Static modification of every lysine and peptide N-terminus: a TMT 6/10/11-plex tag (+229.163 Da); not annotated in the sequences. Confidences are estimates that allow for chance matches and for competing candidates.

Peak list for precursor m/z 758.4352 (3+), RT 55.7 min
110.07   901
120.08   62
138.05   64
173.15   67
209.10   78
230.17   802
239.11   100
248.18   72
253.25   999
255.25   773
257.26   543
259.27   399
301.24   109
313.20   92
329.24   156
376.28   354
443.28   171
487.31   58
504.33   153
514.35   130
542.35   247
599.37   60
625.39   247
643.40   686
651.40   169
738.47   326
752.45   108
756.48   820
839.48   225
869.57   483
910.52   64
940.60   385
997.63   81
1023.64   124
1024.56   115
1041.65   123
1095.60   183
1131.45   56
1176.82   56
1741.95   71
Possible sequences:
1. VNVTIIATHANASTFQK (confidence 99%)
Theoretical neutral mass: 2272.2945 Da; Mass error: -4.7 ppm; Explained intensity: 67%; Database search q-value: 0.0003; Protein match: Soyasapogenol B glucuronide galactosyltransferase (KIW84_034061, A0A9D4Y1Q5); Neutral mass: 2272.284 Da
Annotation:
110.07: immonium H
120.08: immonium F
209.10: internal HA
230.17: tag ion
239.11: internal TH
301.24: a1
329.24: b1
376.28: y1
443.28: b2
487.31: y2-NH3
504.33: y2
514.35: a3
542.35: b3
643.40: b4
651.40: y3
738.47: b5-H2O
752.45: y4
756.48: b5
839.48: y5
869.57: b6
910.52: y6
940.60: b7
1023.64: b8-H2O
1024.56: y7
1041.65: b8
1095.60: y8

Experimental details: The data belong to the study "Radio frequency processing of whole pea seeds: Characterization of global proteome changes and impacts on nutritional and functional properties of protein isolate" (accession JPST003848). The biological source of the sample is Lathyrus oleraceus subsp. oleraceus. Experimental condition: material: seed protein isolate. The proteins underwent trypsin digestion. The mass spectrometer was Q Exactive.